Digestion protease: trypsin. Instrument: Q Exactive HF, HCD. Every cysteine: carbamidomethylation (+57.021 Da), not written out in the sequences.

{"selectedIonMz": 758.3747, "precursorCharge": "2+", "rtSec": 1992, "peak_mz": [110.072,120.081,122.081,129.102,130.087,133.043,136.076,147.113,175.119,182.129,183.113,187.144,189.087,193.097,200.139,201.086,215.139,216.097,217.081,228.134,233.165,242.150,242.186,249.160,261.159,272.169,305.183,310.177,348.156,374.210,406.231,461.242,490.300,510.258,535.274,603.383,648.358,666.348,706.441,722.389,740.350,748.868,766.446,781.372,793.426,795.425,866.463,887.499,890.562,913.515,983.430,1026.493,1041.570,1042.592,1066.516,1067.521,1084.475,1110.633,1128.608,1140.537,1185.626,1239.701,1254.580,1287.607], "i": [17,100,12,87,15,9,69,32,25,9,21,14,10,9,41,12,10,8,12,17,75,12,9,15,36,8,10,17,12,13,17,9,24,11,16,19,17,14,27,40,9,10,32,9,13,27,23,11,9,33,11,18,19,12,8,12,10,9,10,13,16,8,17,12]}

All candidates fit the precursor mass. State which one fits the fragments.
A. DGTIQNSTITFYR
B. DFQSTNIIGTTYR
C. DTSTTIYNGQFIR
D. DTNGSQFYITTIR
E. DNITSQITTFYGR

Select D (DTNGSQFYITTIR).

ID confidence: 0.99
Ions assigned: imm(F) (120.081) | imm(Y) (136.076) | y_7 (913.515) | y_6 (766.446) | y_1 (175.119) | y_4 (490.300) | y_8 (1041.570) | y_5 (603.383) | y_10 (1185.626) | b_2 (217.081) | y_9 (1128.608) | a_2 (189.087)
Likely co-fragmented peptide: LFNNCAFLETSAK (2+), giving y_1 (147.113) | b_2 (261.159) | y_3 (305.183) | y_4 (406.231) | y_5 (535.274) | y_6 (648.358) | y_7 (795.425) | y_8 (866.463) | y_9 (1026.493) | y_10 (1140.537) | y_11 (1254.580)